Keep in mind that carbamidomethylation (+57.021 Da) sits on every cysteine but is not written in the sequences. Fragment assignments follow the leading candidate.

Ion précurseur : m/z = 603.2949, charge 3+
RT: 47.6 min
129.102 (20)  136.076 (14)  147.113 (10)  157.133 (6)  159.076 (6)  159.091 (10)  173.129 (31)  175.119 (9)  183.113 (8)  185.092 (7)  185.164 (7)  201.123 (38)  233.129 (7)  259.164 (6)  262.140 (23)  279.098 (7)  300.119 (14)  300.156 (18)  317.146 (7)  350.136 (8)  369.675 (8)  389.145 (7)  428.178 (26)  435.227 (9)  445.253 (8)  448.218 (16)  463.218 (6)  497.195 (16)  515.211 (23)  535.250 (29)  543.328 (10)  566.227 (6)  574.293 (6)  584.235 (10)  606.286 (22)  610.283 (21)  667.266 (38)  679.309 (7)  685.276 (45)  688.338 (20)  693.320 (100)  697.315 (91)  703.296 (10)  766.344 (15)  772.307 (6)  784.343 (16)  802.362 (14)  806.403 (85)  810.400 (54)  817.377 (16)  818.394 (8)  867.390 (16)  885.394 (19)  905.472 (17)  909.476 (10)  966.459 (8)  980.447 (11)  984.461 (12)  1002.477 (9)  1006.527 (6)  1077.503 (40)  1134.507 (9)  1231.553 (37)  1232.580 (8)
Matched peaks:
y1-H2O: 129.102
y1: 147.113
internal-SA: 159.076
imm(W): 159.091
a2: 173.129
b2-H2O: 183.113
internal-SP: 185.092
b2: 201.123
y2: 262.140
internal-PSD: 300.119
internal-SWD: 389.145
internal-PSDQ: 428.178
y3: 448.218
internal-PSDQS: 515.211
y4: 535.250
y5: 606.286
b6-H2O: 610.283
y6: 693.320
b7-H2O: 697.315
b8-H2O: 784.343
b8: 802.362
y7: 806.403
b9-H2O: 885.394
y8: 905.472
b10-H2O: 984.461
b10: 1002.477
y9: 1006.527
Rank 1: ISPSDQSSTVISASWDK, probability 99%
Modifications: none
Molecular formula: C77H122N20O30
Intensity explained: 56%
Cleavages seen: 10 of 16
Source protein: Small ribosomal subunit protein RACK1 (ASC1, P83774)
Protein positions: 157-173
Organism: Candida albicans
Order not fixed by the main ion series: I1-S2, P3-S8
Looks chimeric with: LADYIPGPYENEQAAR (3+, m/z 602.96): y1 175.119, b3 300.156, y4 445.253, b4 463.218, y5 574.293, y6 688.338, y7 817.377, y8 980.447

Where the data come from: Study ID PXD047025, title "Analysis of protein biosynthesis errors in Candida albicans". Organism of origin: Candida albicans. The sample: strain: T0; genotype: wild type; material: cells; medium: YPD; time: exponential phase (OD 1.0-1.5). Digestion enzyme: trypsin. Note that the instrument was Q Exactive.